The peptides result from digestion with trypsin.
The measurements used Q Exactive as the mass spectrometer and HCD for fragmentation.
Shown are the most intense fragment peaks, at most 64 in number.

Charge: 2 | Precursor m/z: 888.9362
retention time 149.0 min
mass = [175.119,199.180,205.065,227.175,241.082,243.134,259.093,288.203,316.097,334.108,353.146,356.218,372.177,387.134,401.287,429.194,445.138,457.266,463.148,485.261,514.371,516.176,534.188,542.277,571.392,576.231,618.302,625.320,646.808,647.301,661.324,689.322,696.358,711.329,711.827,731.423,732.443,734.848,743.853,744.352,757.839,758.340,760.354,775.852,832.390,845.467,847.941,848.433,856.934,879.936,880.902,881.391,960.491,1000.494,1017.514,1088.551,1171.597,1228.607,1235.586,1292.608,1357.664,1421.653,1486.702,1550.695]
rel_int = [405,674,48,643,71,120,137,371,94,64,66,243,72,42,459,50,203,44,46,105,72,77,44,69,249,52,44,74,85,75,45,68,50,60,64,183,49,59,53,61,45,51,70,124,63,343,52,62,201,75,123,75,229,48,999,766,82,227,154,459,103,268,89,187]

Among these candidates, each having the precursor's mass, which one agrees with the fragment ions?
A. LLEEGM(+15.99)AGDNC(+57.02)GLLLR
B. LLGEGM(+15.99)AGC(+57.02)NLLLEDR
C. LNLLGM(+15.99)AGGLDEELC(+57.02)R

Answer: A
Match counts for b and y ions: 25 for A, 5 for B and 2 for C.

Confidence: 99%
Interpreted peaks: 175.119 = y1 | 199.180 = a2 | 205.065 = internal GM(+15.99) | 227.175 = b2 | 241.082 = internal EE-H2O | 243.134 = internal LE | 259.093 = internal EE | 288.203 = y2 | 316.097 = internal EGM(+15.99)-H2O | 334.108 = internal EGM(+15.99) | 356.218 = b3 | 372.177 = internal LEE | 401.287 = y3 | 457.266 = a4 | 463.148 = internal EEGM(+15.99) | 485.261 = b4 | 514.371 = y4 | 542.277 = b5 | 571.392 = y5 | 618.302 = y11++ | 625.320 = b6-CH4SO | 646.808 = y12++ | 661.324 = a6 | 689.322 = b6 | 696.358 = b7-CH4SO | 711.329 = y13++ | 711.827 = y13++ isotope | 731.423 = y6 | 743.853 = y14-CH4SO++ | 744.352 = y14-CH4SO++ isotope | 760.354 = b7 | 775.852 = y14++ | 832.390 = y15++ | 845.467 = y7 | 856.934 = parent-CH4SO++ | 879.936 = parent-H2O++ | 960.491 = y8 | 1000.494 = y9-NH3 | 1017.514 = y9 | 1088.551 = y10 | 1228.607 = y12-CH4SO | 1235.586 = y11 | 1292.608 = y12 | 1421.653 = y13 | 1486.702 = y14-CH4SO | 1550.695 = y14